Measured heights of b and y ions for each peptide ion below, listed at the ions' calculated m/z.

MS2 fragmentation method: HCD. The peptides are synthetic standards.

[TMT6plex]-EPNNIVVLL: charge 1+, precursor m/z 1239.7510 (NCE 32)
  359.21 : 599 = b1
  443.32 : 10 = y4
  456.27 : 40 = b2
  570.31 : 120 = b3
  684.35 : 609 = b4
  797.44 : 859 = b5
  881.55 : 50 = y8
  896.50 : 999 = b6
  995.57 : 759 = b7
  1108.66 : 350 = b8

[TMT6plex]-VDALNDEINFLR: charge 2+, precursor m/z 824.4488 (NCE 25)
  175.12 : 380 = y1
  288.20 : 50 = y2
  329.24 : 529 = b1
  435.27 : 50 = y3
  444.27 : 999 = b2
  515.30 : 190 = b3
  549.31 : 60 = y4
  628.39 : 210 = b4
  662.40 : 280 = y5
  742.43 : 100 = b5
  791.44 : 859 = y6
  857.46 : 919 = b6
  906.47 : 60 = y7
  986.50 : 320 = b7
  1020.51 : 180 = y8
  1099.58 : 140 = b8
  1204.63 : 579 = y10
  1319.66 : 350 = y11

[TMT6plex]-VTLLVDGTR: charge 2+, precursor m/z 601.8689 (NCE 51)
  175.12 : 779 = y1
  276.17 : 90 = y2
  329.24 : 420 = b1
  333.19 : 999 = y3
  430.29 : 709 = b2
  448.22 : 40 = y4
  543.37 : 509 = b3
  547.28 : 30 = y5
  656.45 : 170 = b4
  660.37 : 30 = y6
  773.45 : 20 = y7
  870.55 : 10 = b6
  874.50 : 10 = y8

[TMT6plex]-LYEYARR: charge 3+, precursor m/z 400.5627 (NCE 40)
  175.12 : 909 = y1
  283.16 : 360 = y4^2
  343.25 : 999 = b1
  402.26 : 70 = y3
  429.22 : 130 = y6^2
  506.32 : 490 = b2
  635.36 : 270 = b3
  694.36 : 80 = y5

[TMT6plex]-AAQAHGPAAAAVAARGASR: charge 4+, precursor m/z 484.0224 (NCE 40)
  175.12 : 170 = y1
  262.15 : 20 = y2
  301.21 : 130 = b1
  309.18 : 10 = y6^2
  333.19 : 10 = y3
  344.70 : 20 = y7^2
  354.70 : 130 = b5^2
  372.24 : 290 = b2
  383.21 : 170 = b6^2
  390.21 : 120 = y4
  394.23 : 20 = y8^2
  429.75 : 70 = y9^2
  431.74 : 30 = b7^2
  454.92 : 30 = y15^3
  465.27 : 130 = y10^2
  467.26 : 110 = b8^2
  500.30 : 999 = b3
  500.79 : 250 = y11^2
  502.78 : 110 = b9^2
  536.30 : 310 = y12^2
  538.30 : 120 = b10^2
  571.34 : 929 = b4
  573.81 : 50 = b11^2
  584.83 : 509 = y13^2
  613.34 : 729 = y14^2
  617.35 : 10 = y6
  681.87 : 50 = y15^2
  688.38 : 30 = y7
  708.40 : 60 = b5
  717.39 : 20 = y16^2
  765.42 : 30 = b6
  772.44 : 10 = b15^2
  787.45 : 20 = y8
  858.49 : 30 = y9
  929.53 : 30 = y10
  1000.56 : 20 = y11
  1071.60 : 20 = y12

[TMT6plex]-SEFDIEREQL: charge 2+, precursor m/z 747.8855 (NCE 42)
  132.10 : 40 = y1
  260.16 : 30 = y2
  317.20 : 270 = b1
  446.24 : 280 = b2
  545.30 : 180 = y4
  553.79 : 100 = b7^2
  593.31 : 90 = b3
  618.31 : 20 = b8^2
  674.35 : 270 = y5
  682.34 : 30 = b9^2
  708.34 : 999 = b4
  787.43 : 370 = y6
  821.42 : 210 = b5
  902.46 : 40 = y7
  950.47 : 120 = b6
  1049.53 : 70 = y8
  1178.57 : 40 = y9

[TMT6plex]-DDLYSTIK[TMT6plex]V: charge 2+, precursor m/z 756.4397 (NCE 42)
  345.20 : 250 = b1
  460.22 : 999 = b2
  475.34 : 280 = y2
  573.31 : 320 = b3
  588.43 : 100 = y3
  689.48 : 70 = y4
  697.90 : 30 = b8^2
  736.37 : 200 = b4
  776.51 : 110 = y5
  823.40 : 140 = b5
  924.45 : 120 = b6
  939.57 : 50 = y6
  1037.54 : 40 = b7
  1052.66 : 30 = y7
  1167.68 : 20 = y8

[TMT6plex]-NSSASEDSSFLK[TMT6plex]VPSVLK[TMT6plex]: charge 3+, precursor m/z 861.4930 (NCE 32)
  344.21 : 100 = b1
  376.28 : 200 = y1
  386.76 : 20 = y5^2
  431.25 : 50 = b2
  489.36 : 110 = y2
  518.28 : 40 = b3
  588.43 : 30 = y3
  589.31 : 50 = b4
  614.92 : 90 = y7^2
  671.47 : 90 = y8^2
  675.46 : 40 = y4
  676.35 : 30 = b5
  745.00 : 30 = y9^2
  772.51 : 999 = y5
  788.52 : 20 = y10^2
  805.39 : 40 = b6
  832.03 : 300 = y11^2
  856.45 : 899 = b12^2
  871.58 : 180 = y6
  889.55 : 40 = y12^2
  905.98 : 729 = b13^2
  920.42 : 180 = b7
  954.07 : 20 = y13^2
  997.58 : 40 = y14^2
  1007.45 : 10 = b8
  1033.10 : 20 = y15^2
  1047.56 : 20 = b16^2
  1094.48 : 30 = b9
  1104.10 : 20 = b17^2
  1120.13 : 30 = y17^2
  1228.84 : 20 = y7
  1241.55 : 20 = b10
  1354.63 : 20 = b11

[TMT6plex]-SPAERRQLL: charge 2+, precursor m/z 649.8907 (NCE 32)
  132.10 : 30 = y1
  317.20 : 559 = b1
  385.72 : 50 = b5^2
  443.27 : 70 = y7^2
  463.77 : 470 = b6^2
  485.29 : 70 = b3
  491.79 : 320 = y8^2
  527.80 : 300 = b7^2
  529.35 : 240 = y4
  584.34 : 559 = b8^2
  614.33 : 999 = b4
  685.45 : 819 = y5
  770.44 : 90 = b5
  982.58 : 190 = y8

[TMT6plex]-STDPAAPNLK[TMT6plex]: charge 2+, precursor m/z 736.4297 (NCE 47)
  317.20 : 260 = b1
  376.28 : 320 = y1
  418.25 : 190 = b2
  489.36 : 150 = y2
  533.28 : 999 = b3
  603.40 : 80 = y3
  630.33 : 90 = b4
  700.46 : 350 = y4
  701.37 : 200 = b5
  771.49 : 60 = y5
  772.40 : 80 = b6
  842.53 : 20 = y6
  939.58 : 40 = y7
  983.50 : 20 = b8

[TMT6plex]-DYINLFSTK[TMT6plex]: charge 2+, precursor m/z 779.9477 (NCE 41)
  345.20 : 999 = b1
  376.28 : 280 = y1
  477.32 : 180 = y2
  508.26 : 699 = b2
  564.36 : 280 = y3
  621.34 : 320 = b3
  711.42 : 230 = y4
  735.39 : 629 = b4
  824.51 : 90 = y5
  848.47 : 220 = b5
  938.55 : 110 = y6
  995.54 : 80 = b6
  1051.63 : 30 = y7
  1082.57 : 30 = b7
  1214.70 : 20 = y8

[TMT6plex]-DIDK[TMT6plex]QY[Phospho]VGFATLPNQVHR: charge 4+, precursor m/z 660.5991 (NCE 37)
  175.12 : 190 = y1
  312.18 : 100 = y2
  327.18 : 30 = y5^2
  345.20 : 60 = b1
  375.70 : 330 = y6^2
  411.25 : 70 = y3
  432.25 : 40 = y7^2
  458.28 : 30 = b2
  465.79 : 70 = b4^2
  529.82 : 320 = b5^2
  539.30 : 80 = y4
  573.31 : 120 = b3
  651.33 : 340 = b6^2
  653.35 : 170 = y5
  700.86 : 230 = b7^2
  729.38 : 609 = b8^2
  750.40 : 999 = y6
  802.91 : 310 = b9^2
  838.43 : 190 = b10^2
  863.48 : 70 = y7
  888.95 : 30 = b11^2
  945.49 : 20 = b12^2
  964.53 : 60 = y8
  1035.57 : 30 = y9
  1239.66 : 20 = y11

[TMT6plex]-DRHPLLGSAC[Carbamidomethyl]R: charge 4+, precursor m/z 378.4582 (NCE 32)
  175.12 : 300 = y1
  203.60 : 30 = y3^2
  213.46 : 40 = b3^3
  247.11 : 40 = y4^2
  251.15 : 150 = b2^2
  319.68 : 809 = b3^2
  335.15 : 460 = y2
  345.20 : 90 = b1
  368.21 : 400 = b4^2
  369.22 : 20 = b8^3
  406.19 : 410 = y3
  424.75 : 999 = b5^2
  481.29 : 170 = b6^2
  493.22 : 270 = y4
  501.30 : 270 = b2
  509.80 : 290 = b7^2
  550.24 : 759 = y5
  553.32 : 50 = b8^2
  638.36 : 50 = b3
  663.32 : 180 = y6

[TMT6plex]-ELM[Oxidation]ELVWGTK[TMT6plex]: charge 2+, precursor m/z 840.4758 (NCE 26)
  359.21 : 428 = b1
  376.28 : 428 = y1
  472.30 : 285 = b2
  477.32 : 143 = y2
  534.34 : 714 = y3
  720.42 : 999 = y4
  748.37 : 143 = b4
  819.49 : 428 = y5
  861.46 : 285 = b5
  932.58 : 285 = y6
  960.53 : 571 = b6
  1061.62 : 143 = y7
  1146.61 : 285 = b7